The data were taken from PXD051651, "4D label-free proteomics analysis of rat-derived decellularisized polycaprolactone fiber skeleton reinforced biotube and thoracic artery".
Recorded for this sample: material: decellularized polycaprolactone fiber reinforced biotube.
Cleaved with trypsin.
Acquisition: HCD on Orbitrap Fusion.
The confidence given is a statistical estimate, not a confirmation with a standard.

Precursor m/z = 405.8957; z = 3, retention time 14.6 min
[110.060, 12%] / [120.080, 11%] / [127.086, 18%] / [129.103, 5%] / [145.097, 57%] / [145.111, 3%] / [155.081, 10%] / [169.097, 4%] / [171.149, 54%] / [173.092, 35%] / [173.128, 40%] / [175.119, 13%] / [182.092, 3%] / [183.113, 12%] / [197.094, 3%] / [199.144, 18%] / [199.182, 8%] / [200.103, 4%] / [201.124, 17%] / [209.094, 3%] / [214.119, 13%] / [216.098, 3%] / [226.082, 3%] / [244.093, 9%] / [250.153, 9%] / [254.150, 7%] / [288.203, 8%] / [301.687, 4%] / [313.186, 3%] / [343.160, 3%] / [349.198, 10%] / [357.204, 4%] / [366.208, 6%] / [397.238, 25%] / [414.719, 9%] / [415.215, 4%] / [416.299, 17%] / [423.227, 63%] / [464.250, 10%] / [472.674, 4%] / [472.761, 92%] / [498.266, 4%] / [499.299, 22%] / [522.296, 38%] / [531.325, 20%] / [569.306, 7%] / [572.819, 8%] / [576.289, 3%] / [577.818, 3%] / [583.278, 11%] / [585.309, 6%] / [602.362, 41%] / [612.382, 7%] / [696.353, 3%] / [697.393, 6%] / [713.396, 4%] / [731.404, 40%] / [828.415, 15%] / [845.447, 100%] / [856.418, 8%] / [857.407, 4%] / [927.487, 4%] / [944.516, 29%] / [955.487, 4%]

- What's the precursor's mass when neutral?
  By the relation M = (m/z − 1.00728) × 3, M is 1214.665 Da.

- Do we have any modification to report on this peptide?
  No.

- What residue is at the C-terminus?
  The residue is arginine (R).

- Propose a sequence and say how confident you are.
  #1 ATVVNEADKLR (99%)

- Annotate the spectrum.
  - 845.447: y7
- 472.761: y8++
- 423.227: y7++
- 145.097: a2
- 171.149: internal-VV-CO
- 602.362: y5
- 731.404: y6
- 173.128: internal-TV-CO
- 522.296: y9++
- 173.092: b2
- 944.516: y8
- 531.325: y4
- 199.144: internal-VV
- 416.299: y3
- 201.124: internal-TV
- 828.415: y7-NH3
- 214.119: internal-VN
- 175.119: y1
- 183.113: internal-TV-H2O
- 464.250: y8-NH3++
- 155.081: b2-H2O
- 244.093: internal-NE
- 414.719: y7-NH3++
- 572.819: y10++
- 288.203: y2
- 254.150: b3-H2O
- 366.208: y6++
- 357.204: y6-H2O++
- 927.487: y8-NH3
- 301.687: y5++
- 713.396: y6-H2O
- 216.098: internal-NE-CO
- 343.160: internal-VNE
- 313.186: internal-VVN
- 226.082: internal-NE-H2O

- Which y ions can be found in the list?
  y1, y2, y3, y4, y5, y6, y7, y8, y9 and y10.

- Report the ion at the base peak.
  The peak at m/z 845.447 is y7: the last 7 residues (NEADKLR), charge 1+.

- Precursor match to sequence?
  The mass error is +2.8 ppm, as the calculated m/z is 405.8946.